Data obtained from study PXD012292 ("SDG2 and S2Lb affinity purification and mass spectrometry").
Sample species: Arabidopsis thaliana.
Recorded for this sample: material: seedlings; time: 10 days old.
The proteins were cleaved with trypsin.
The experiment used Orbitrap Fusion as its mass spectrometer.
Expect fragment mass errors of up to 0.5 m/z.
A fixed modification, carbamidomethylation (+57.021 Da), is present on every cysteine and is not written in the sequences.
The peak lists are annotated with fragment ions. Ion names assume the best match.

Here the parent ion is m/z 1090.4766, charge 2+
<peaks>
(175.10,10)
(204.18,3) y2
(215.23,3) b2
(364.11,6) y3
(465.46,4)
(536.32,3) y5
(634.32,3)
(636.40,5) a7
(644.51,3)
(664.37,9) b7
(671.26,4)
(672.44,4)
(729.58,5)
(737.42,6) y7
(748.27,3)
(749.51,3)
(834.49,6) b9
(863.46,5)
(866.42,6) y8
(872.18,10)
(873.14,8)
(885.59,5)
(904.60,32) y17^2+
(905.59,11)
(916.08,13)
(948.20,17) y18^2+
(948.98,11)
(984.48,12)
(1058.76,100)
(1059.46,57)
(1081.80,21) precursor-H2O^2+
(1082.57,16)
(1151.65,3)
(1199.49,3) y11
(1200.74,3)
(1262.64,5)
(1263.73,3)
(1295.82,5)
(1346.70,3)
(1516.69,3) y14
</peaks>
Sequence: TIASPGHGIM[+15.9949]AM[+15.9949]DESNATCGK
Match confidence: 0.99
Mods: oxidation on M10 and oxidation on M12 | Elemental formula: C86H142N26O34S3 | Precursor neutral mass: 2178.939 Da | Residues whose order the peaks leave open: T1-I2, P5-H7, G8-I9, A11-D13, S15-N16, A17-T18, G20-K21